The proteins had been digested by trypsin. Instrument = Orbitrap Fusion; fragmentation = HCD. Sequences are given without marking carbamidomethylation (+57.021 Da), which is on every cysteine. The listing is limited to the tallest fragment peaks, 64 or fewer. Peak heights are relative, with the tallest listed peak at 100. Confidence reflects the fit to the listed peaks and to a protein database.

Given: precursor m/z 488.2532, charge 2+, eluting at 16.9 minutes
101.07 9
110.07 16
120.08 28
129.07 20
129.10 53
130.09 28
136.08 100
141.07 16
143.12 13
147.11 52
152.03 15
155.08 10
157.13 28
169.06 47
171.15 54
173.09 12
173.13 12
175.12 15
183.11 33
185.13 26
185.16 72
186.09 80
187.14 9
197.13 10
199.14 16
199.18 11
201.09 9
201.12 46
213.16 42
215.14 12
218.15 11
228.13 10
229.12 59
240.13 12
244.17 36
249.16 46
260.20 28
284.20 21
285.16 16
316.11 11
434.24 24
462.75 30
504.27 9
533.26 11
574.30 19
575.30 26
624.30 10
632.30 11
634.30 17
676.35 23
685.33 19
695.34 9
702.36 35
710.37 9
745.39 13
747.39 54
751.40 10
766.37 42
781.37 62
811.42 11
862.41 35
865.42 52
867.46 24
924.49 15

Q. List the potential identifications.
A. LDATADEIK
Confidence: 0.99
Alternatives: nothing close

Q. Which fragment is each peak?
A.
- b2, 229.12
- y7, 747.39
- y1-18, 129.10
- y1, 147.11
- a2, 201.12
- y8, 862.41
- y1-17, 130.09
- y2, 260.20
- y5, 575.30
- y6, 676.35
- internal ADE, 316.11
- y4, 504.27

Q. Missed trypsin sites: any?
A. Zero missed sites.

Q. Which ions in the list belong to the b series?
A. b2.

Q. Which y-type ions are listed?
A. y1, y2, y4, y5, y6, y7 and y8.

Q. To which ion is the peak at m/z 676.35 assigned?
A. The ion y6 accounts for m/z 676.35: the last 6 residues (TADEIK), charge 1+.